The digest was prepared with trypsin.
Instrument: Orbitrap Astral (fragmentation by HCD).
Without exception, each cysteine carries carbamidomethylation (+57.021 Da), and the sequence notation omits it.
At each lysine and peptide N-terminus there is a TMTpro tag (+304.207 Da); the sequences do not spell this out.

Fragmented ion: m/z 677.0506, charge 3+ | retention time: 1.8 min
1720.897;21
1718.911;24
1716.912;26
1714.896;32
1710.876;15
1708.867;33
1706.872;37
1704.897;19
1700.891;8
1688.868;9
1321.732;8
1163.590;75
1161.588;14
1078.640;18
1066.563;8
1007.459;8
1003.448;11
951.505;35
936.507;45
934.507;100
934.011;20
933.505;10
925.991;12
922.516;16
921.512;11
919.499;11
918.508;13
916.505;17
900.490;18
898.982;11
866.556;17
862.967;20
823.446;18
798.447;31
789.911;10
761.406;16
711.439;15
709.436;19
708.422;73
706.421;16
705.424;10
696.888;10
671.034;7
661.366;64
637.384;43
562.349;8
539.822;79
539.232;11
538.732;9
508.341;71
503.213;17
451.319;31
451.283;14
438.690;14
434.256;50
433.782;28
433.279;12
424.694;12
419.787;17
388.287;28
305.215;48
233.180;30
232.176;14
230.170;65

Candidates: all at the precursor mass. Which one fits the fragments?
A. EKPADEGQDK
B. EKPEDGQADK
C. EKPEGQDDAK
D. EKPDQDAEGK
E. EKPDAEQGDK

It's D: EKPDQDAEGK.

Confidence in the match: 99%
Fragment matches: 539.822 b4^2, 1163.590 y8, 708.422 y4, 508.341 y2, 661.366 b6^2, 434.256 b1, 305.215 whole tag, 637.384 y3, 951.505 y6, 451.319 y1, 798.447 y9^2, 433.782 b2^2, 823.446 y5, 1078.640 b4, 866.556 b2, 761.406 b8^2, 696.888 b7^2, 789.911 b9^2, 933.505 y6-H2O, 1321.732 b6